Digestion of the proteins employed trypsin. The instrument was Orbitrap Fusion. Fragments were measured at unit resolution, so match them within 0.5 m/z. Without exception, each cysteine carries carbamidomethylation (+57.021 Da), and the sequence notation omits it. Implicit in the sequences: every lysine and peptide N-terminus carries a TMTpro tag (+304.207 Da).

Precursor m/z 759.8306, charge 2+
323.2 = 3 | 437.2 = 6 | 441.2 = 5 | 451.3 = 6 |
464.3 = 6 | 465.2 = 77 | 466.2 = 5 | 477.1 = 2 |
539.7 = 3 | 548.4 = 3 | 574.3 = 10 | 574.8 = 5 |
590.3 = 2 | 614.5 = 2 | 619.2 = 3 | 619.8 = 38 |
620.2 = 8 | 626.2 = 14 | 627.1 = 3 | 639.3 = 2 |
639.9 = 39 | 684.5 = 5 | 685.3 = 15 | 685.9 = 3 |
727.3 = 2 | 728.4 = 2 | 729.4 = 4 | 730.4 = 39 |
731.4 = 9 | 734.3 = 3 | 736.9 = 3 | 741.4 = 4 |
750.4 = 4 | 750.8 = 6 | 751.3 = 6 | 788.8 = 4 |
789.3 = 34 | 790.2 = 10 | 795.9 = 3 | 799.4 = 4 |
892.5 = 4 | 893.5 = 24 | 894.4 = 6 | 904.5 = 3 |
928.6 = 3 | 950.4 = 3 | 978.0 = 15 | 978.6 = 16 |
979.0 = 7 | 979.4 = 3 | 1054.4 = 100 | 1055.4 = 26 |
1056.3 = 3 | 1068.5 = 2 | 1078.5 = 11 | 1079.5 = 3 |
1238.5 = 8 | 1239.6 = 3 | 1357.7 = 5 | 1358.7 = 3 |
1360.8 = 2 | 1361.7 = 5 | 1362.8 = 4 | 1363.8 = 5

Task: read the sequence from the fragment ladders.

The precursor sits at m/z 759.8306 with charge 2+, so the neutral mass is 1517.647 Da.

Starting from water plus a proton (19.018), the y series reads from the C-terminus:
y(n) 441.2: +422.2 = a gap that this step does not resolve
y(n) 626.2: +185.0 = possibly A + N, or G + Q (order not shown)
y(n) 789.3: +163.1 = Y
y(n) 1054.4: +265.1 = possibly H + Q (order not shown)
From the last y ion to the whole peptide (MH+): 464.3 = C(+57.02) with the terminal +304.21

b series, N-terminal residue first, counted from a proton (1.007):
b1 465.2: +464.2 = C(+57.02) with the terminal +304.21
b(n) 730.4: +265.2 = possibly H + Q (order not shown)
b(n) 893.5: +163.1 = Y
b(n) 950.4: +56.9 = G
b(n) 1078.5: +128.1 = Q
b(n) 1238.5: +160.0 = C(+57.02)
Delta (MH+ - H2O - last b): 262.1 = possibly D + F, or D + M(+15.99), or M + M, or V + Y (order not shown)

That gives C[gap 265.2]YGQC[gap 262.1]; these steps do not settle the rest.

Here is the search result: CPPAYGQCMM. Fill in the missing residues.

The gap of 265.2 is PPA, calculated 265.143.
The gap of 262.1 is MM, calculated 262.081.
Peptide mass: 1517.646 Da (calculated).

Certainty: 99%
Identified fragments:
mz,ion
437.2,a1
441.2,y3
465.2,b1
466.2,b1 M+1
626.2,y5
627.1,y5 M+1
730.4,b4
731.4,b4 M+1
750.8,p-H2O²⁺
789.3,y6
790.2,y6 M+1
893.5,b5
894.4,b5 M+1
950.4,b6
1054.4,y9
1055.4,y9 M+1
1078.5,b7
1079.5,b7 M+1
1238.5,b8
1239.6,b8 M+1